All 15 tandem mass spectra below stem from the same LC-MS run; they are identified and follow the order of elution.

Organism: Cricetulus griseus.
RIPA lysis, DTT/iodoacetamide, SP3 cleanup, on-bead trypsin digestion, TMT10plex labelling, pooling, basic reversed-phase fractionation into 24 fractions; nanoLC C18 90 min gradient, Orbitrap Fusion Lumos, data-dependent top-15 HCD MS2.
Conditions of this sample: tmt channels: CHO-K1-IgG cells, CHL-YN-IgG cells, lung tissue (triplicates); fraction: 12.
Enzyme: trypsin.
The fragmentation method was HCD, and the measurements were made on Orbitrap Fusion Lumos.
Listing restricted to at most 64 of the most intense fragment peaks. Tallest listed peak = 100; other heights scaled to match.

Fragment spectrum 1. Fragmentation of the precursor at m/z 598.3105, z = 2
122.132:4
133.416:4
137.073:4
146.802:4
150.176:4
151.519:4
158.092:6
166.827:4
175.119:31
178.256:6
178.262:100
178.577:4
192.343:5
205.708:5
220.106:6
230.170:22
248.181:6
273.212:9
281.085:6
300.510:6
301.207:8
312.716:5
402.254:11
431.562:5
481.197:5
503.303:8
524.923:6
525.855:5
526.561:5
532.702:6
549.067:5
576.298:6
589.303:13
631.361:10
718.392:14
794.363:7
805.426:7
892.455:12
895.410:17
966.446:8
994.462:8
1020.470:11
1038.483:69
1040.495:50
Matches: {"[+229.1629]-ATTQSSSER": "99%"}
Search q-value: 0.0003
Precursor neutral mass: 1194.606 Da
Fragment annotation:
- 158.092: y1-NH3
- 175.119: y1
- 230.170: cleaved tag
- 273.212: a1
- 301.207: b1
- 402.254: b2
- 503.303: b3
- 589.303: precursor-H2O^2
- 631.361: b4
- 718.392: b5
- 794.363: y7
- 805.426: b6
- 892.455: b7
- 895.410: y8

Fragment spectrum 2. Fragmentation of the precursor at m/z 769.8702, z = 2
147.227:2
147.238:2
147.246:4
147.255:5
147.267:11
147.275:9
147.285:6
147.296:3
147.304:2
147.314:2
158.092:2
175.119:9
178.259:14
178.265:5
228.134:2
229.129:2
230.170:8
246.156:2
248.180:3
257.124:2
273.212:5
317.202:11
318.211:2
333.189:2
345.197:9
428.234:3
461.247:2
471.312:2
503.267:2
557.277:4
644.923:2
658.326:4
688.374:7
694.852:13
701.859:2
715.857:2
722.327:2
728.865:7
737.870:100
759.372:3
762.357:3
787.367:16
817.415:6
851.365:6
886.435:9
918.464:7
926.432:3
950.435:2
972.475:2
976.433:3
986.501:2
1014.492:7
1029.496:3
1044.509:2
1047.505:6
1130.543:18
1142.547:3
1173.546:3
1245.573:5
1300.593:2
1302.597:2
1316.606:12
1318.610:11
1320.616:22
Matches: {"[+229.1629]-DM[+15.9949]ETEVQQSAR": "99%"}
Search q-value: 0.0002
Precursor neutral mass: 1537.726 Da
Fragment annotation:
- 158.092: y1-NH3
- 175.119: y1
- 229.129: y2-NH3
- 230.170: cleaved tag
- 246.156: y2
- 317.202: a1
- 333.189: y3
- 345.197: b1
- 428.234: b2-CH4SO
- 461.247: y4
- 557.277: b3-CH4SO
- 658.326: b4-CH4SO
- 688.374: y6
- 722.327: b4
- 737.870: precursor-CH4SO^2
- 787.367: b5-CH4SO
- 817.415: y7
- 851.365: b5
- 886.435: b6-CH4SO
- 918.464: y8
- 950.435: b6
- 1014.492: b7-CH4SO
- 1029.496: y9-H2O
- 1047.505: y9
- 1130.543: y10-CH4SO
- 1142.547: b8-CH4SO

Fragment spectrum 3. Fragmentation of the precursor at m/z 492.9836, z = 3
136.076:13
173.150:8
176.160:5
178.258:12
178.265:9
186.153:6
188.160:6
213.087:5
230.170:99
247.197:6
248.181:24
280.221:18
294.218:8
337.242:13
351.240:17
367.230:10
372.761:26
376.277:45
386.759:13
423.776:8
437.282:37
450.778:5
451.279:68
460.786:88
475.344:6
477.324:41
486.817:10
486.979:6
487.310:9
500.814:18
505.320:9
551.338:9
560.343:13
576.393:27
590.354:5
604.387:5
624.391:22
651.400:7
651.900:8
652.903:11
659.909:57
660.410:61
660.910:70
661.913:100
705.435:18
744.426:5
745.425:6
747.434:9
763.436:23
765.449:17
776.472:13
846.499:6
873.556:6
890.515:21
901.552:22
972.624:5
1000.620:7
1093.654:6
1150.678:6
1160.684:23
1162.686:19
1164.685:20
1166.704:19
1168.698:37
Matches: {"[+229.1629]-K[+229.1629]NAEVTK[+229.1629]": "99%"}
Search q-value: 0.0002
Precursor neutral mass: 1475.929 Da
Fragment annotation:
- 230.170: cleaved tag
- 294.218: b1^2
- 351.240: b2^2
- 376.277: y1
- 386.759: b3^2
- 451.279: b4^2
- 477.324: y2
- 486.979: precursor-H2O^3
- 487.310: precursor-NH3^3
- 500.814: b5^2
- 551.338: b6^2
- 576.393: y3
- 705.435: y4
- 776.472: y5
- 873.556: a4
- 890.515: y6
- 901.552: b4
- 972.624: a5
- 1000.620: b5

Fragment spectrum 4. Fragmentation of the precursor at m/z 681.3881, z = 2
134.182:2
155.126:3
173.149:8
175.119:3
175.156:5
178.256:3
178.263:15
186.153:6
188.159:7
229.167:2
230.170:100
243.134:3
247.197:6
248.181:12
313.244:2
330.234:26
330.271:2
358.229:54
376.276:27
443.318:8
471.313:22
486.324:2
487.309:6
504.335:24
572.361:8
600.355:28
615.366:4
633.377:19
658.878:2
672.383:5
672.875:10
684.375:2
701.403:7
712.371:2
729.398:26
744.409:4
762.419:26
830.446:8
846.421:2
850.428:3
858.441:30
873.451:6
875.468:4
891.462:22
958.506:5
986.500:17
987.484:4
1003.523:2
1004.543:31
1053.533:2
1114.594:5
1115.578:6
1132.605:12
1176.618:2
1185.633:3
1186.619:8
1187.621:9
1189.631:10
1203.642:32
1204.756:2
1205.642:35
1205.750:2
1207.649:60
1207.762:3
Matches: {"[+229.1629]-QLEEEQK[+229.1629]": "99%"}
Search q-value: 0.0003
Precursor neutral mass: 1360.762 Da
Fragment annotation:
- 230.170: cleaved tag
- 243.134: int(LE)
- 330.234: a1
- 358.229: b1
- 376.276: y1
- 443.318: a2
- 471.313: b2
- 486.324: y2-H2O
- 487.309: y2-NH3
- 504.335: y2
- 572.361: a3
- 600.355: b3
- 615.366: y3-H2O
- 633.377: y3
- 672.383: precursor-H2O^2
- 672.875: precursor-NH3^2
- 701.403: a4
- 712.371: b4-NH3
- 729.398: b4
- 744.409: y4-H2O
- 762.419: y4
- 830.446: a5
- 858.441: b5
- 873.451: y5-H2O
- 891.462: y5
- 958.506: a6
- 986.500: b6
- 1004.543: y6

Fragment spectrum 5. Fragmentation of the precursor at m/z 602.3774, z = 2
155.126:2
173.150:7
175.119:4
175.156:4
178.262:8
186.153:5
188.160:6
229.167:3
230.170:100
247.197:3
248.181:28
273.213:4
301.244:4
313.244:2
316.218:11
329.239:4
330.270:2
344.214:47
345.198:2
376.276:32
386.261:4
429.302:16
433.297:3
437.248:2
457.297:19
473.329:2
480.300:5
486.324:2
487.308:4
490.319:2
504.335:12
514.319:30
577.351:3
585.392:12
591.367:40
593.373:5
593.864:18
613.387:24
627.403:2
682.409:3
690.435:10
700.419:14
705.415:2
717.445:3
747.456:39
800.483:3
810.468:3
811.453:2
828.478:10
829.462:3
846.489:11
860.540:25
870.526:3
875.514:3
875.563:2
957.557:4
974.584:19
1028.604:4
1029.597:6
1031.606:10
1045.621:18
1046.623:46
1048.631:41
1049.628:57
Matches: {"[+229.1629]-NLGVSQK[+229.1629]": "99%"}
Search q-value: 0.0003
Precursor neutral mass: 1202.740 Da
Fragment annotation:
- 230.170: cleaved tag
- 316.218: a1
- 344.214: b1
- 376.276: y1
- 429.302: a2
- 457.297: b2
- 486.324: a3
- 487.308: y2-NH3
- 504.335: y2
- 514.319: b3
- 585.392: a4
- 591.367: y3
- 593.373: precursor-H2O^2
- 593.864: precursor-NH3^2
- 613.387: b4
- 682.409: b5-H2O
- 690.435: y4
- 700.419: b5
- 747.456: y5
- 800.483: a6
- 810.468: b6-H2O
- 811.453: b6-NH3
- 828.478: b6
- 860.540: y6

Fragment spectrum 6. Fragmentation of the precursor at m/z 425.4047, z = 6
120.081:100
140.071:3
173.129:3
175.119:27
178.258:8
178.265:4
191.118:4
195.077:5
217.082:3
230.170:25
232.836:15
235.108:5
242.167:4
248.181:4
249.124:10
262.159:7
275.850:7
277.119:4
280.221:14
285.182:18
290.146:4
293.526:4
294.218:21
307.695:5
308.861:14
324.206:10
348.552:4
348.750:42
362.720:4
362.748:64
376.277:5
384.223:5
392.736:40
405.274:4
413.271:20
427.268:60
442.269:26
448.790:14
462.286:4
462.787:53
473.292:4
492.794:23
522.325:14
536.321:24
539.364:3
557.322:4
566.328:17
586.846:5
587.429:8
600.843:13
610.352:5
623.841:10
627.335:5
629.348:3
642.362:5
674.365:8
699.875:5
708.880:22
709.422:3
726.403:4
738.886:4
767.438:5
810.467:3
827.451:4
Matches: {"[+229.1629]-K[+229.1629]HEAFETDFTVHK[+229.1629]DR": "99%"}
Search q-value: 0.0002
Precursor neutral mass: 2546.385 Da
Fragment annotation:
- 120.081: immonium F
- 175.119: y1
- 217.082: int(TD)
- 230.170: cleaved tag
- 242.167: b2^3
- 249.124: int(FT)
- 262.159: y4^3
- 277.119: int(FE)
- 285.182: b3^3
- 290.146: y2
- 294.218: b1^2
- 308.861: b4^3
- 324.206: y3^2
- 362.748: b2^2
- 384.223: y4-NH3^2
- 392.736: y4^2
- 427.268: b3^2
- 442.269: y5^2
- 462.787: b4^2
- 473.292: int(K[+229.1629]D)
- 492.794: y6^2
- 536.321: b5^2
- 557.322: y7-H2O^2
- 566.328: y7^2
- 587.429: b1
- 600.843: b6^2
- 610.352: int(HK[+229.1629]D)
- 623.841: y8^2
- 642.362: b7-H2O^2
- 674.365: y9^2
- 699.875: b8-H2O^2
- 708.880: b8^2
- 709.422: int(VHK[+229.1629]D)
- 738.886: y10^2
- 767.438: y4-NH3

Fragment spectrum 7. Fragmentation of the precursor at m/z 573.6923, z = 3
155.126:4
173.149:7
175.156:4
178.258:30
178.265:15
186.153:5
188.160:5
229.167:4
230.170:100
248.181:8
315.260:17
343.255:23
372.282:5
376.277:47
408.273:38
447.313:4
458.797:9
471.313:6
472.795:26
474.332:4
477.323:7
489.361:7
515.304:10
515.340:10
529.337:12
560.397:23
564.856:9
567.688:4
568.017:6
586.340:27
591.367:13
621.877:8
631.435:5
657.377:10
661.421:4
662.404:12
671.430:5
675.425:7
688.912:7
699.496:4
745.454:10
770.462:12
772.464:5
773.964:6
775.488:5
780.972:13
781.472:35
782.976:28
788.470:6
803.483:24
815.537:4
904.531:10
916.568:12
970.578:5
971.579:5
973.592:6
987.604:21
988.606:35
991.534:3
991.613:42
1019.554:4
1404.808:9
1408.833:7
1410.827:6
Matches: {"[+229.1629]-LK[+229.1629]DELANTK[+229.1629]": "99%"}
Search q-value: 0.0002
Precursor neutral mass: 1718.055 Da
Fragment annotation:
- 230.170: cleaved tag
- 315.260: a1
- 343.255: b1
- 376.277: y1
- 408.273: b3^2
- 472.795: b4^2
- 477.323: y2
- 529.337: b5^2
- 564.856: b6^2
- 567.688: precursor-H2O^3
- 568.017: precursor-NH3^3
- 591.367: y3
- 621.877: b7^2
- 662.404: y4
- 688.912: y8^2
- 775.488: y5
- 815.537: b3
- 904.531: y6
- 1019.554: y7

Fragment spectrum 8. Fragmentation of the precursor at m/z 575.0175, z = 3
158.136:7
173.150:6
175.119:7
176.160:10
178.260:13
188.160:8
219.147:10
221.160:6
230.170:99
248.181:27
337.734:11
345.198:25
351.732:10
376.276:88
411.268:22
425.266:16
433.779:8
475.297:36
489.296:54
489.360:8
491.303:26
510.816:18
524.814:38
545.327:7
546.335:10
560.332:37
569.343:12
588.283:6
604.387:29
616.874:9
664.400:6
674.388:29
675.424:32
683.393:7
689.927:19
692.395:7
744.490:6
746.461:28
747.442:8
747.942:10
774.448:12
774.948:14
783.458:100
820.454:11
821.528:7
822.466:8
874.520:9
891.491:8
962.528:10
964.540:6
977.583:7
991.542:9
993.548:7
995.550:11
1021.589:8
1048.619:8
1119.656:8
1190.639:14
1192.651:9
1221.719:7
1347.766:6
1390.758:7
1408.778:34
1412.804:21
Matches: {"[+229.1629]-DK[+229.1629]FQAALDK[+229.1629]": "99%"}
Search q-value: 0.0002
Precursor neutral mass: 1722.031 Da
Fragment annotation:
- 230.170: cleaved tag
- 345.198: b1
- 351.732: b2^2
- 376.276: y1
- 425.266: b3^2
- 489.296: b4^2
- 491.303: y2
- 524.814: b5^2
- 560.332: b6^2
- 569.343: precursor-NH3^3
- 604.387: y3
- 616.874: b7^2
- 674.388: b8^2
- 675.424: y4
- 689.927: y8^2
- 746.461: y5
- 821.528: a3
- 874.520: y6
- 977.583: b4
- 1021.589: y7
- 1048.619: b5
- 1119.656: b6
- 1347.766: b8

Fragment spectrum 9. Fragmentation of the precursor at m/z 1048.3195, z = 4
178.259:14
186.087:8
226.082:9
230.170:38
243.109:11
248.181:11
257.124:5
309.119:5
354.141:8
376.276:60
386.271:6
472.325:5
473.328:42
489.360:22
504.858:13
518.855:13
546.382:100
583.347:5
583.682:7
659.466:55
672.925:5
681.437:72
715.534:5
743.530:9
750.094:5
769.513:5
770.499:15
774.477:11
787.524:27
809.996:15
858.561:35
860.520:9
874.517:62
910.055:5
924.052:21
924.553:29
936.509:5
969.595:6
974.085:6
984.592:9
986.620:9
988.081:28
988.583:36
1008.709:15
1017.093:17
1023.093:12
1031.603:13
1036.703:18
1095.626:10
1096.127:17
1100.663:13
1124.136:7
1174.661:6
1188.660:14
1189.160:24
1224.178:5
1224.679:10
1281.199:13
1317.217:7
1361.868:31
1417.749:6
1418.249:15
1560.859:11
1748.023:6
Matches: {"[+229.1629]-RK[+229.1629]PPVPLDWAEVQSQGEANASDQQNQAQLGLK[+229.1629]": "99%"}
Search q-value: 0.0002
Precursor neutral mass: 4189.249 Da
Fragment annotation:
- 186.087: int(QG)
- 230.170: cleaved tag
- 243.109: int(QN)
- 257.124: int(QQ)
- 376.276: y1
- 386.271: b1
- 489.360: y2
- 518.855: b5^2
- 546.382: y3
- 583.347: b11^3
- 583.682: b11^3 13C
- 659.466: y4
- 672.925: b8-NH3^2
- 681.437: b8^2
- 715.534: a2
- 743.530: b2
- 770.499: y5-NH3
- 774.477: b9^2
- 787.524: y5
- 809.996: b10^2
- 858.561: y6
- 874.517: b11^2
- 924.052: b12^2
- 924.553: b12^2 13C
- 969.595: y7-NH3
- 986.620: y7
- 988.081: b13^2
- 988.583: b13^2 13C
- 1008.709: a5
- 1023.093: b14-NH3^2
- 1031.603: b14^2
- 1036.703: b5
- 1095.626: b15^2
- 1096.127: b15^2 13C
- 1100.663: y8
- 1124.136: b16^2
- 1188.660: b17^2
- 1189.160: b17^2 13C
- 1224.178: b18^2
- 1224.679: b18^2 13C
- 1281.199: b19^2
- 1361.868: b8
- 1417.749: b22^2
- 1418.249: b22^2 13C
- 1748.023: b11

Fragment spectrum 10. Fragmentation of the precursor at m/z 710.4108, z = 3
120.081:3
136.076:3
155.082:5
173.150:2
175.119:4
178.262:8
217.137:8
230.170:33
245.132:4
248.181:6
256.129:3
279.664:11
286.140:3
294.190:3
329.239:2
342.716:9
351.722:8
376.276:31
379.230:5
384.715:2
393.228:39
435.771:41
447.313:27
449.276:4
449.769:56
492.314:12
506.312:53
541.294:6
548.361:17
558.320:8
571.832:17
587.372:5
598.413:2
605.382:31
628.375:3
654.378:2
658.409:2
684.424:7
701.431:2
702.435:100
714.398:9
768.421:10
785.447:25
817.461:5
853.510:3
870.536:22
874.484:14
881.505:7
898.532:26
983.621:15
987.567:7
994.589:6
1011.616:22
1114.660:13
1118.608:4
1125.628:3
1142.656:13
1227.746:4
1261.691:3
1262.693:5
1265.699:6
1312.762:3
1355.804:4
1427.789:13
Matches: {"[+229.1629]-RGDINLLMLGDPGTAK[+229.1629]": "99%"}
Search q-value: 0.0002
Precursor neutral mass: 2128.211 Da
Fragment annotation:
- 155.082: int(PG)
- 217.137: int(LM-CO)
- 230.170: cleaved tag
- 245.132: int(LM)
- 256.129: int(PGT)
- 279.664: b3^2
- 286.140: int(GDI)
- 294.190: y4-H2O^2
- 342.716: y5-H2O^2
- 351.722: y5^2
- 376.276: y1
- 384.715: b5-NH3^2
- 393.228: b5^2
- 447.313: y2
- 449.769: b6^2
- 506.312: b7^2
- 541.294: b3-NH3
- 548.361: y3
- 558.320: b3
- 571.832: b8^2
- 587.372: y4-H2O
- 605.382: y4
- 628.375: b9^2
- 654.378: b4-NH3
- 684.424: y5-H2O
- 702.435: y5
- 714.398: b11^2
- 768.421: b5-NH3
- 785.447: b5
- 817.461: y6
- 870.536: a6
- 874.484: y7
- 881.505: b6-NH3
- 898.532: b6
- 983.621: a7
- 987.567: y8
- 994.589: b7-NH3
- 1011.616: b7
- 1114.660: a8
- 1118.608: y9
- 1125.628: b8-NH3
- 1142.656: b8
- 1312.762: b10
- 1427.789: b11

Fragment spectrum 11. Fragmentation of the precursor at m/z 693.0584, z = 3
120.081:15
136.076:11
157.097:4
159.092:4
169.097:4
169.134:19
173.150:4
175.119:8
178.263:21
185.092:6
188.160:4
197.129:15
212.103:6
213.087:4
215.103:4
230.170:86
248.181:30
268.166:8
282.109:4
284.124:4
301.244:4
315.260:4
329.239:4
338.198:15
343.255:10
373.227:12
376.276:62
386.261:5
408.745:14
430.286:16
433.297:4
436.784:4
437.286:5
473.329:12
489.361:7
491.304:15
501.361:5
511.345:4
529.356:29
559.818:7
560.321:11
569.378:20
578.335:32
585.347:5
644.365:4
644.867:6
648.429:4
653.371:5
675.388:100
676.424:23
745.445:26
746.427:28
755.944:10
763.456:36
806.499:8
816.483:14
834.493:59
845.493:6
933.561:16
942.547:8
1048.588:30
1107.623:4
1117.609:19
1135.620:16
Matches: {"[+229.1629]-LSVFSAVDSPVAPSDK[+229.1629]": "99%"}
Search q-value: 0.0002
Precursor neutral mass: 2076.153 Da
Fragment annotation:
- 120.081: immonium F
- 157.097: int(SP-CO)
- 169.097: int(AP)
- 169.134: int(PV-CO)
- 185.092: int(SP)
- 197.129: int(PV)
- 215.103: int(VD)
- 230.170: cleaved tag
- 268.166: int(PVA)
- 315.260: a1
- 338.198: y4^2
- 343.255: b1
- 376.276: y1
- 430.286: b2
- 491.304: y2
- 501.361: a3
- 511.345: b3-H2O
- 529.356: b3
- 560.321: y3-H2O
- 578.335: y3
- 648.429: a4
- 675.388: y4
- 676.424: b4
- 745.445: b5-H2O
- 746.427: y5
- 763.456: b5
- 806.499: a6
- 816.483: b6-H2O
- 834.493: b6
- 845.493: y6
- 933.561: b7
- 942.547: y7
- 1048.588: b8
- 1107.623: a9
- 1117.609: b9-H2O
- 1135.620: b9

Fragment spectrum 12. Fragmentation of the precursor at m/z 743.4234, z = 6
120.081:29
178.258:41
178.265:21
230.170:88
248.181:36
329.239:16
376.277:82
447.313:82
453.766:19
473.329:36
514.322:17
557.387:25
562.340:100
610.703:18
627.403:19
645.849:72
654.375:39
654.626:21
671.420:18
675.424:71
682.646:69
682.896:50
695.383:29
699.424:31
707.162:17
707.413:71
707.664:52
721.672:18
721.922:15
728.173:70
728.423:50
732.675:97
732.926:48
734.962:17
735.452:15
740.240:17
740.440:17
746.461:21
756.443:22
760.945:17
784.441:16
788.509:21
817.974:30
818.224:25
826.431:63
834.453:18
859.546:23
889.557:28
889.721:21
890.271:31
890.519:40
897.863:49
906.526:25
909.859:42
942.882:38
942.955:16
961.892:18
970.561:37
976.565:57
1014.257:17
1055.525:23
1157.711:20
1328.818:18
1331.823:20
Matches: {"[+229.1629]-TILPHDPTADVFDIPAEEK[+229.1629]PVEIQWVK[+229.1629]PEPK[+229.1629]": "90%"}
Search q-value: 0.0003
Precursor neutral mass: 4454.497 Da
Fragment annotation:
- 120.081: immonium F
- 230.170: cleaved tag
- 376.277: y1
- 453.766: b6^2
- 473.329: y2
- 557.387: b3
- 645.849: b10^2
- 671.420: y7^2
- 695.383: b11^2
- 699.424: y4
- 735.452: y8^2
- 784.441: int(PAEEK[+229.1629])
- 826.431: b13^2
- 897.863: y17^3
- 906.526: b6

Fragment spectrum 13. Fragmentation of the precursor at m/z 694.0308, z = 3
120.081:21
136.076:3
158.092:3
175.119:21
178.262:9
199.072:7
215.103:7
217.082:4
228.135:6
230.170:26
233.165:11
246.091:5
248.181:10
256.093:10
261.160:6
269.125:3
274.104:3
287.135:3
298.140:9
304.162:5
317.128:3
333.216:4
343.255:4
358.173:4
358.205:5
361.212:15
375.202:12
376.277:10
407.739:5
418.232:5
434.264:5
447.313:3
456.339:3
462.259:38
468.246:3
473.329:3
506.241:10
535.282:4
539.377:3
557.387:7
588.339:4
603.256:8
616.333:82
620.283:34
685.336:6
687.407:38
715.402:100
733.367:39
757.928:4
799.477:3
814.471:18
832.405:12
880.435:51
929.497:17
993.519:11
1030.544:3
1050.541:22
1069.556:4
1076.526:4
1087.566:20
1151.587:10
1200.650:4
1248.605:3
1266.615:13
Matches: {"[+229.1629]-MTPGVVDTGLFINMAER": "99%"}
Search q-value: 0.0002
Precursor neutral mass: 2079.071 Da
Fragment annotation:
- 120.081: immonium F
- 158.092: y1-NH3
- 175.119: y1
- 199.072: int(DT-H2O)
- 215.103: int(VD)
- 217.082: int(DT)
- 228.135: int(IN)
- 230.170: cleaved tag
- 233.165: int(LF-CO)
- 246.091: int(NM)
- 256.093: int(DTG-H2O)
- 261.160: int(LF)
- 274.104: int(DTG)
- 287.135: y2-NH3
- 304.162: y2
- 317.128: int(NMA)
- 333.216: a1
- 358.173: y3-NH3
- 361.212: b1
- 375.202: y3
- 434.264: a2
- 462.259: b2
- 468.246: int(PGVVD)
- 506.241: y4
- 588.339: a4
- 603.256: y5-NH3
- 616.333: b4
- 620.283: y5
- 687.407: a5
- 715.402: b5
- 733.367: y6
- 814.471: b6
- 880.435: y7
- 929.497: b7
- 993.519: y8
- 1030.544: b8
- 1050.541: y9
- 1069.556: b9-H2O
- 1087.566: b9
- 1151.587: y10
- 1200.650: b10
- 1248.605: y11-H2O
- 1266.615: y11

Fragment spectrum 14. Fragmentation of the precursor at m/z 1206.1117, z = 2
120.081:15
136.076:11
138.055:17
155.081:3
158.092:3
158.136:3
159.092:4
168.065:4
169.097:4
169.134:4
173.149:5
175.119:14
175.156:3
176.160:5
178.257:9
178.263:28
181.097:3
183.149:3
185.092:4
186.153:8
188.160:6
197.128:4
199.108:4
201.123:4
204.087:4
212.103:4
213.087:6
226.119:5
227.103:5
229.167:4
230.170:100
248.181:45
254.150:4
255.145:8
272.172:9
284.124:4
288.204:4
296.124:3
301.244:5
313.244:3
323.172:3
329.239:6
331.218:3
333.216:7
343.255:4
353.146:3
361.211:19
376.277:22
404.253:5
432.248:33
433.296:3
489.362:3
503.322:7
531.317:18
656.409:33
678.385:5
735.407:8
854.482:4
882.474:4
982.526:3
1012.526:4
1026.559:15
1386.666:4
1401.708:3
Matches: {"[+229.1629]-MAVFGFETSADTGPDGTLLPR": "99%"}
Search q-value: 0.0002
Precursor neutral mass: 2410.209 Da
Fragment annotation:
- 120.081: immonium F
- 158.092: y1-NH3
- 175.119: y1
- 230.170: cleaved tag
- 255.145: y2-NH3
- 272.172: y2
- 333.216: a1
- 361.211: b1
- 404.253: a2
- 432.248: b2
- 503.322: a3
- 531.317: b3
- 656.409: y6
- 678.385: b4
- 735.407: b5
- 854.482: a6
- 882.474: b6
- 1026.559: y10

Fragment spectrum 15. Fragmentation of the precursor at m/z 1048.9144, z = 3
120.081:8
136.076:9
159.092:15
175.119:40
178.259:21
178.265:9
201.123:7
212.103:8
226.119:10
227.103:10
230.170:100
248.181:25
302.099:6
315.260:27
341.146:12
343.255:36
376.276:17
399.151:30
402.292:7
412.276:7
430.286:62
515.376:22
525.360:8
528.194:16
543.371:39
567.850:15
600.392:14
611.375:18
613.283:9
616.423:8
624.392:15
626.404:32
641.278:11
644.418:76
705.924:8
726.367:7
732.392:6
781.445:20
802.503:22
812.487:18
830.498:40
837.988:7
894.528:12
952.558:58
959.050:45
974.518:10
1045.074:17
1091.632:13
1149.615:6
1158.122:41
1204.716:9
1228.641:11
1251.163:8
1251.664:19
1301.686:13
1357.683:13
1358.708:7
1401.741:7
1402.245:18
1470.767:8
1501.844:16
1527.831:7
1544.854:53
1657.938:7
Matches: {"[+229.1629]-LSITWPEGDELLPNEIRPAGTPIGALR": "99%"}
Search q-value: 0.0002
Precursor neutral mass: 3143.721 Da
Fragment annotation:
- 159.092: immonium W
- 175.119: y1
- 201.123: int(SI)
- 212.103: int(PN)
- 226.119: int(PAG)
- 227.103: int(PE)
- 230.170: cleaved tag
- 302.099: int(EGD)
- 315.260: a1
- 341.146: int(PNE)
- 343.255: b1
- 399.151: int(PEGD)
- 402.292: a2
- 412.276: b2-H2O
- 430.286: b2
- 515.376: a3
- 525.360: b3-H2O
- 528.194: int(PEGDE)
- 543.371: b3
- 611.375: y12^2
- 616.423: a4
- 626.404: y6
- 641.278: int(PEGDEL)
- 644.418: b4
- 781.445: y15^2
- 802.503: a5
- 812.487: b5-H2O
- 830.498: b5
- 837.988: y16^2
- 894.528: y17^2
- 952.558: y10
- 959.050: y18^2
- 1045.074: y20^2
- 1091.632: y11-NH3
- 1149.615: y22-NH3^2
- 1158.122: y22^2
- 1204.716: y12-NH3
- 1228.641: b9
- 1251.163: y23^2
- 1251.664: b21-NH3^2
- 1301.686: y24^2
- 1357.683: b10
- 1401.741: y26^2
- 1402.245: y26^2 13C
- 1470.767: b11
- 1544.854: y15-NH3
- 1657.938: y16-NH3